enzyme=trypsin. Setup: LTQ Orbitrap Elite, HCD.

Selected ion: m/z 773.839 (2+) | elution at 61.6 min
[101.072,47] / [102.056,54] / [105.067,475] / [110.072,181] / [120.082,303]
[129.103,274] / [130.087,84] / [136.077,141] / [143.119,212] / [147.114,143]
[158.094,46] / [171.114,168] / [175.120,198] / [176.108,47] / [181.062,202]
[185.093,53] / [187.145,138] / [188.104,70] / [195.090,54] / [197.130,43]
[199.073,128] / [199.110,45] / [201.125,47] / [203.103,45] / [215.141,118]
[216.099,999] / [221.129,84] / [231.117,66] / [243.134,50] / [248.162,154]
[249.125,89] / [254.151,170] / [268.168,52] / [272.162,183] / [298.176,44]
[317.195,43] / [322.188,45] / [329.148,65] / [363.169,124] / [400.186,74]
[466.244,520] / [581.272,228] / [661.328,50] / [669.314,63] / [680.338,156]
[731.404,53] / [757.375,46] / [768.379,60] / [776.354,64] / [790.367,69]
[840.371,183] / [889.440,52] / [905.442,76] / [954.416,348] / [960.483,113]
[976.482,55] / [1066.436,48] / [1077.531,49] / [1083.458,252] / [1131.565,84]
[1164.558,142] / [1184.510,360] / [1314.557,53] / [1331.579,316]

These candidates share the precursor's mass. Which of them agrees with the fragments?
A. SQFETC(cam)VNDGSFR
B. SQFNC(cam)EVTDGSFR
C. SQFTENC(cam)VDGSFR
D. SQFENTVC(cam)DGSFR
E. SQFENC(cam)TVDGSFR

(C)

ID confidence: 99%
Peak annotations: 175.120 y1, 322.188 y2, 466.244 y4, 581.272 y5, 680.338 y6, 840.371 y7, 954.416 y8, 1083.458 y9, 1184.510 y10, 1331.579 y11, 216.099 b2, 363.169 b3, 158.094 y1-NH3, 1066.436 y9-NH3, 1314.557 y11-NH3, 199.073 b2-NH3, 188.104 a2, 221.129 int FT-CO, 249.125 int FT, 101.072 Q immonium, 102.056 E immonium, 120.082 F immonium